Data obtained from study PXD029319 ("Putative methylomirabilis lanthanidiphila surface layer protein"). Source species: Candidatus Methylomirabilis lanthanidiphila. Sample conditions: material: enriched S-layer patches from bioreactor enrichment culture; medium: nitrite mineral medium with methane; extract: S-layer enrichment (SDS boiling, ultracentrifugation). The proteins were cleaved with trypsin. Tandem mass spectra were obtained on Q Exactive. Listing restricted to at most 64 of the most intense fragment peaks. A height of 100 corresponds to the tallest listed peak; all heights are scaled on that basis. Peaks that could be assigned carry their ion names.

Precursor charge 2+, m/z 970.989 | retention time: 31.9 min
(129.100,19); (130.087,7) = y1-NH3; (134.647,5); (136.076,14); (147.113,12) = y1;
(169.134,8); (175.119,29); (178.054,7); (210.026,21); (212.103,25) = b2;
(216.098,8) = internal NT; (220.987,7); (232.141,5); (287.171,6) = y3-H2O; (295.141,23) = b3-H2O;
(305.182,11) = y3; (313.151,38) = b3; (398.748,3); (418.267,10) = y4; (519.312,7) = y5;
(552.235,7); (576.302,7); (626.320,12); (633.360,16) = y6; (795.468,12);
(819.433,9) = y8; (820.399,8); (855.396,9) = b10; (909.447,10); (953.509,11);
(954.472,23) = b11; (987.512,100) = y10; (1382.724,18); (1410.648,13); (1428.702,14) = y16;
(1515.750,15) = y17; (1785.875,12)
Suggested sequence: PNTLSGGGGNVPAADNTLGTK
P(correct): 99%
Elemental formula: C80H133N25O31
Intensity explained: 60%
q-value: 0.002
From protein: IPTL-CTERM protein sorting domain-containing protein (MELA_00855, A0A564ZIL9)
Position in protein: 151-171
Organism: Candidatus Methylomirabilis
Specificity: one end was not made by the enzyme
Order not fixed by the main ion series: P1-N2, G6-N10, P12-A13, A14-D15, G19-T20